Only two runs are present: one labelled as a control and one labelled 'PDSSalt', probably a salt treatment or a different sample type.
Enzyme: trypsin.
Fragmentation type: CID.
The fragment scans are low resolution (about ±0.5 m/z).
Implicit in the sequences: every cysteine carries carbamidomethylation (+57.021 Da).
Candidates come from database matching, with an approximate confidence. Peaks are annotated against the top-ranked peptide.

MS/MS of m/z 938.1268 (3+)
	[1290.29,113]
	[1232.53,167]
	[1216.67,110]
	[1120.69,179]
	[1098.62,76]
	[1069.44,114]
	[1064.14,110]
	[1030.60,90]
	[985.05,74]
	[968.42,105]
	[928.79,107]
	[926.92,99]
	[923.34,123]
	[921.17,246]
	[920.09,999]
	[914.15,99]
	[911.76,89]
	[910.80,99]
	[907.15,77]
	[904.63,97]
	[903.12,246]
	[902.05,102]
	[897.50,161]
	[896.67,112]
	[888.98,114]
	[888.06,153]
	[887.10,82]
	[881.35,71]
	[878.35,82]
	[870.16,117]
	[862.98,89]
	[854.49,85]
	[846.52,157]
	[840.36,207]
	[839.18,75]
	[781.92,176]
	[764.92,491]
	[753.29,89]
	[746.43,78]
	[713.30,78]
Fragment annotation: y(7) 753.29 | y(8) +S 840.36 | y(9) +Q 968.42 | y(10) +T 1069.44 | y(11) +Y 1232.53 | b(17)^2 923.34 | b(19)^2 +QS 1030.60 | b(23)^2 1216.67 | b(24)^2 +F 1290.29 | b(14)-H2O^2 746.43 | b(15)-H2O^2 781.92 | b(17)-H2O^2 914.15
Potential peptides:
#1 ELAQLLQAQNALESAYTQSDAGEFSK - low